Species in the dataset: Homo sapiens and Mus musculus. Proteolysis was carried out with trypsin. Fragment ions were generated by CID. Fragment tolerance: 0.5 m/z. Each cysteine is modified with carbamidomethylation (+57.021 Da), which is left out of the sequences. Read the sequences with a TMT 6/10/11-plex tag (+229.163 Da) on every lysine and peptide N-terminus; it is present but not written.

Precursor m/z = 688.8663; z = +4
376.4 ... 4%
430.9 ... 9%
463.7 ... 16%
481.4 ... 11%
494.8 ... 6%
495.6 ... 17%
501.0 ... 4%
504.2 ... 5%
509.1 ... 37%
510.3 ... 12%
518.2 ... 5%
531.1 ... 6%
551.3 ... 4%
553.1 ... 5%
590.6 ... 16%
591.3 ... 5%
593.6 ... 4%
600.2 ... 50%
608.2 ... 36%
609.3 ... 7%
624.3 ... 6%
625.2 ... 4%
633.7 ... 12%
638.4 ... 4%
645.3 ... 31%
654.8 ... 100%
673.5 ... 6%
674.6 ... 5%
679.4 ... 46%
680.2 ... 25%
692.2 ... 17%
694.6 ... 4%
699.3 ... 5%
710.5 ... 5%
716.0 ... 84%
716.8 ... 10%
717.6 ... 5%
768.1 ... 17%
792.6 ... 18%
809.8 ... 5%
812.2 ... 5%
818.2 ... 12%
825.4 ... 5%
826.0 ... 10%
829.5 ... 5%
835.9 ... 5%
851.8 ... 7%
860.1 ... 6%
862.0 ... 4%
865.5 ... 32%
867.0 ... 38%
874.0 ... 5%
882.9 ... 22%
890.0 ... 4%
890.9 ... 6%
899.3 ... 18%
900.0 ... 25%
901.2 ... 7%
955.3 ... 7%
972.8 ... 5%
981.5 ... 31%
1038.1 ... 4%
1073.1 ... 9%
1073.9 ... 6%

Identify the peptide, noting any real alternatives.
GSKEEQRDYVFYLAVGNYR - 0.99

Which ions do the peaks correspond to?
430.9  b4 2+
495.6  b5 2+
509.1  y4
510.3  y4 13C
600.2  b11 3+
608.2  y5
609.3  y5 13C
679.4  y6
692.2  b13 3+
716.0  b14 3+
792.6  y7
826.0  b10 2+
882.9  y14 2+
899.3  b11 2+
981.5  b12 2+
1073.1  b14 2+

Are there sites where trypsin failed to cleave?
2 missed: after K3 and R7.

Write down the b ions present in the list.
b4, b5, b10, b11, b12, b13 and b14.